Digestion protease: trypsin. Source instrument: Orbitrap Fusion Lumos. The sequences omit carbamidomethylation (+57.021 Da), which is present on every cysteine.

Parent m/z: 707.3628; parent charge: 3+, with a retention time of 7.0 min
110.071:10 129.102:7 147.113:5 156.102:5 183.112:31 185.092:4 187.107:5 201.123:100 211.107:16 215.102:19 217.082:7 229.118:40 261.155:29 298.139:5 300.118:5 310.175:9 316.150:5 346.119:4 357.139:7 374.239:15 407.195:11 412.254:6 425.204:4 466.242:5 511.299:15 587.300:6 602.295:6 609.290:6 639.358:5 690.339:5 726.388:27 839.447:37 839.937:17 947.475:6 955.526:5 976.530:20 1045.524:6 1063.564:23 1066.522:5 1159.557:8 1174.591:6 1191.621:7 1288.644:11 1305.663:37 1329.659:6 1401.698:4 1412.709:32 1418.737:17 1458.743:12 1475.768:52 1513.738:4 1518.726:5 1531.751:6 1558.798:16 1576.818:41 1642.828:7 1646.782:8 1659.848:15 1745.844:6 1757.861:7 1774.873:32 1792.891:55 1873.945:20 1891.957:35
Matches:
#1 EVVDTTGLNQSHLSQHLNK (secure, 99%)
Mods: none
Chemical formula: C89H146N28O32
Intensity explained: 73%
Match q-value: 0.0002
Precursor neutral mass: 2119.067 Da
Marked peaks:
- 110.071: imm H
- 129.102: y1-H2O
- 147.113: y1
- 187.107: internal VD-CO
- 201.123: a2
- 211.107: b2-H2O
- 215.102: internal VD
- 217.082: internal DT
- 229.118: b2
- 261.155: y2
- 298.139: internal VDT-H2O
- 310.175: b3-H2O
- 316.150: internal VDT
- 374.239: y3
- 425.204: b4-H2O
- 466.242: internal QSHL
- 511.299: y4
- 639.358: y5
- 726.388: y6
- 976.530: y8
- 1063.564: y9
- 1174.591: y10-NH3
- 1191.621: y10
- 1288.644: y11-NH3
- 1305.663: y11
- 1418.737: y12
- 1458.743: y13-NH3
- 1475.768: y13
- 1558.798: y14-H2O
- 1576.818: y14
- 1659.848: y15-H2O
- 1774.873: y16-H2O
- 1792.891: y16
- 1873.945: y17-H2O
- 1891.957: y17